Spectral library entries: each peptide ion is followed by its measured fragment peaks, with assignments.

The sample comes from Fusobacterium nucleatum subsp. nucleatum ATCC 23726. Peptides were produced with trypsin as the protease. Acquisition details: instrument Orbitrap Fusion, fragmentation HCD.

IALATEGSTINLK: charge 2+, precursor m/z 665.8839
#1 120.081, 1300
#2 129.102, 3069 "y1-H2O+"
#3 130.086, 1700 "y1-NH3+"
#4 136.076, 1676
#5 147.113, 2780 "y1+"
#6 157.134, 5082 "a2+"
#7 173.129, 1728
#8 183.113, 934
#9 185.129, 9999 "b2+"
#10 185.165, 1131
#11 187.087, 2062
#12 200.140, 835
#13 201.124, 7343
#14 203.103, 752
#15 213.160, 781
#16 215.139, 785
#17 228.135, 928
#18 229.119, 3618
#19 230.129, 1722
#20 231.098, 784
#21 240.135, 845
#22 253.191, 1225
#23 256.166, 995 "int. ALA"
#24 258.124, 3994
#25 258.145, 1665
#26 260.197, 1046 "y2+"
#27 268.166, 933 "int. LAT-H2O"
#28 275.172, 773
#29 284.161, 829
#30 286.177, 671 "int. LAT"
#31 298.213, 3174 "b3+"
#32 312.156, 8671
#33 330.167, 3271
#34 339.203, 920
#35 357.214, 1438 "y3-NH3+"
#36 374.240, 3586 "y3+"
#37 383.230, 908
#38 411.225, 3488
#39 429.235, 1168
#40 460.251, 718
#41 461.272, 844
#42 470.226, 650
#43 472.277, 679
#44 487.325, 1126 "y4+"
#45 508.276, 878 "y10-H2O++"
#46 517.275, 715
#47 532.310, 749
#48 574.296, 4250
#49 588.373, 987 "y5+"
#50 675.405, 1241 "y6+"
#51 689.322, 3647
#52 732.426, 4677 "y7+"
#53 751.306, 680
#54 788.391, 4196
#55 861.469, 2303 "y8+"
#56 888.481, 698
#57 901.475, 3825
#58 962.516, 4187 "y9+"
#59 975.513, 1406
#60 1000.543, 1031
#61 1015.544, 845 "y10-H2O+"
#62 1033.553, 2842 "y10+"
#63 1074.580, 741
#64 1146.636, 871 "y11+"
How sure: 99%

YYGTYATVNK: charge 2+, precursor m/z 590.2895
#1 119.049, 231
#2 129.102, 1316 "y1-H2O+"
#3 130.086, 433 "y1-NH3+"
#4 136.076, 9999 "Y immonium"
#5 147.113, 616 "y1+"
#6 161.092, 153
#7 169.134, 170
#8 173.092, 186 "int. AT"
#9 173.129, 153 "int. TV-CO"
#10 175.119, 383
#11 185.092, 175
#12 201.124, 269 "int. TV"
#13 209.092, 155
#14 218.150, 180
#15 219.113, 159
#16 226.119, 366
#17 228.135, 191
#18 232.141, 221
#19 235.108, 150 "int. YA"
#20 243.146, 169 "y2-H2O+"
#21 244.130, 369 "y2-NH3+"
#22 254.118, 220
#23 254.150, 190
#24 256.130, 185
#25 261.091, 184
#26 261.156, 1237 "y2+"
#27 262.140, 161
#28 265.119, 136 "int. TY"
#29 291.165, 292
#30 299.140, 3842 "a2+"
#31 304.130, 566 "int. YGT-H2O"
#32 315.167, 148 "int. TVN"
#33 318.146, 381 "int. TYA-H2O"
#34 322.141, 338 "int. YGT"
#35 327.134, 413 "b2+"
#36 336.156, 248 "int. TYA"
#37 347.169, 155
#38 360.227, 500 "y3+"
#39 375.215, 345
#40 393.178, 253 "int. GTYA"
#41 419.194, 155
#42 458.205, 240
#43 460.253, 149
#44 461.273, 738 "y4+"
#45 475.263, 223
#46 476.215, 551
#47 494.226, 222
#48 517.326, 419
#49 532.310, 585 "y5+"
#50 547.290, 140
#51 557.274, 269
#52 561.302, 165
#53 575.284, 439
#54 588.348, 408
#55 639.280, 135
#56 687.417, 141
#57 695.375, 401 "y6+"
#58 732.366, 169
#59 796.423, 149 "y7+"
#60 835.434, 233 "y8-H2O+"
#61 836.427, 140
#62 853.444, 984 "y8+"
#63 895.429, 156
#64 1016.508, 207 "y9+"
How sure: 99%

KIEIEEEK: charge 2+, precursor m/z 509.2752
#1 101.107, 584 "a1+"
#2 102.055, 1014 "E immonium"
#3 120.081, 589
#4 129.102, 9999 "y1-H2O+"
#5 130.086, 2103 "y1-NH3+"
#6 138.091, 529
#7 147.113, 3257 "y1+"
#8 155.118, 909
#9 167.093, 1446
#10 182.129, 3896
#11 183.113, 5566
#12 185.092, 637
#13 197.165, 2306
#14 200.140, 6464
#15 210.124, 1089
#16 213.087, 1306
#17 213.124, 611
#18 215.139, 888
#19 224.176, 493 "b2-H2O+"
#20 225.124, 440
#21 228.135, 755
#22 231.098, 465
#23 240.135, 785
#24 241.083, 675
#25 242.187, 483 "b2+"
#26 243.135, 1859
#27 246.182, 1473
#28 258.146, 2717 "y2-H2O+"
#29 259.093, 1355
#30 276.156, 2160 "y2+"
#31 280.178, 1138
#32 296.125, 478
#33 308.173, 1783
#34 314.136, 1686
#35 332.146, 494
#36 354.167, 734 "int. EIE-H2O"
#37 354.203, 445 "b3-NH3+"
#38 356.219, 469 "int. IEI"
#39 357.215, 510
#40 372.178, 1188 "int. EIE"
#41 387.189, 1872 "y3-H2O+"
#42 388.136, 661 "int. EEE"
#43 395.204, 1124
#44 397.173, 713
#45 405.199, 1059 "y3+"
#46 415.184, 435
#47 476.273, 625
#48 483.209, 475
#49 500.766, 779 "p-NH3++"
#50 501.221, 870 "int. EIEE"
#51 516.232, 1310 "y4-H2O+"
#52 526.216, 1103
#53 534.242, 1660 "y4+"
#54 544.227, 2014
#55 577.321, 1542
#56 615.301, 426
#57 643.296, 660
#58 647.327, 1741 "y5+"
#59 692.348, 1411
#60 708.358, 478
#61 758.359, 1399 "y6-H2O+"
#62 776.370, 4445 "y6+"
#63 789.401, 3764
#64 889.454, 2929 "y7+"
How sure: 99%

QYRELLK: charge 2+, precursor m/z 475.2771
#1 102.055, 674 "E immonium"
#2 110.071, 1131
#3 129.102, 9257 "y1-H2O+"
#4 130.086, 9374 "y1-NH3+"
#5 136.076, 922 "Y immonium"
#6 147.113, 9999 "y1+"
#7 158.093, 705
#8 173.455, 1871
#9 175.119, 1587
#10 185.165, 965
#11 197.129, 759
#12 200.140, 1485
#13 209.104, 3237
#14 215.139, 1555
#15 228.135, 796
#16 242.187, 658 "y2-H2O+"
#17 244.093, 955
#18 247.108, 1454
#19 248.161, 2027
#20 260.197, 2805 "y2+"
#21 262.140, 900
#22 262.151, 5170
#23 266.138, 745
#24 280.135, 1969 "b4-H2O++"
#25 322.680, 1804
#26 331.685, 1333
#27 336.678, 1730 "b5-H2O++"
#28 338.146, 3332
#29 345.225, 834
#30 373.136, 1192
#31 379.222, 727
#32 402.225, 754 "b6++"
#33 414.178, 951
#34 431.204, 1367 "b3-NH3+"
#35 448.231, 1327 "b3+"
#36 451.231, 900
#37 456.257, 646
#38 457.760, 715
#39 466.272, 2173 "p-H2O++"
#40 466.766, 1693 "p-NH3++"
#41 495.293, 906
#42 532.252, 1494
#43 542.236, 705
#44 543.221, 1031
#45 549.279, 1943 "a4+"
#46 559.263, 751 "b4-H2O+"
#47 560.247, 5258 "b4-NH3+"
#48 565.273, 1750
#49 577.274, 5229 "b4+"
#50 632.326, 867
#51 644.352, 720
#52 645.337, 2815
#53 658.426, 818 "y5+"
#54 662.363, 6240 "a5+"
#55 672.347, 1528 "b5-H2O+"
#56 673.332, 3603 "b5-NH3+"
#57 689.372, 851
#58 690.358, 6767 "b5+"
#59 757.437, 940
#60 758.421, 2544
#61 775.447, 5151 "a6+"
#62 786.417, 1271 "b6-NH3+"
#63 803.443, 2619 "b6+"
#64 821.481, 1103
How sure: 99%

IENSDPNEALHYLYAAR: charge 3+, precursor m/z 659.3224
#1 157.097, 1293
#2 167.082, 1915
#3 173.129, 937
#4 173.450, 3044
#5 173.459, 981
#6 175.119, 1900 "y1+"
#7 184.108, 756 "int. PN-CO"
#8 185.092, 2490 "int. DP-CO"
#9 201.124, 1059
#10 202.083, 1323 "int. NS"
#11 212.103, 2888 "int. PN"
#12 213.087, 898 "int. DP"
#13 215.139, 7138 "a2+"
#14 226.083, 1160 "int. EN-H2O"
#15 243.134, 3972 "b2+"
#16 244.093, 991 "int. EN"
#17 244.166, 3481
#18 246.091, 1097
#19 254.150, 1064
#20 260.197, 1236
#21 280.166, 1130
#22 282.182, 1041
#23 298.177, 1100
#24 302.154, 1661
#25 317.109, 743 "int. NSD"
#26 317.194, 1304 "y3+"
#27 328.115, 1311
#28 341.146, 3200 "int. PNE"
#29 383.733, 746
#30 395.157, 1033
#31 412.183, 2417 "int. PNEA"
#32 447.236, 1523 "y7++"
#33 459.268, 828
#34 480.257, 2422 "y4+"
#35 572.353, 939
#36 593.342, 3327 "y5+"
#37 636.831, 1791
#38 657.378, 827
#39 662.328, 1250 "int. PNEALH"
#40 685.402, 903
#41 700.363, 757 "y12-H2O++"
#42 700.856, 1116 "y12-NH3++"
#43 709.366, 6005 "y12++"
#44 713.397, 2457
#45 756.406, 6464 "y6+"
#46 784.470, 4336
#47 785.472, 5971
#48 812.465, 3049
#49 813.468, 3293
#50 816.449, 1734
#51 817.451, 1769
#52 861.444, 737
#53 893.465, 9999 "y7+"
#54 935.483, 810
#55 1006.549, 4023 "y8+"
#56 1013.471, 830
#57 1061.577, 828
#58 1077.587, 4497 "y9+"
#59 1206.627, 1983 "y10+"
#60 1272.654, 1323
#61 1273.655, 1377
#62 1320.670, 1509 "y11+"
#63 1331.640, 779
#64 1417.725, 3462 "y12+"
How sure: 99%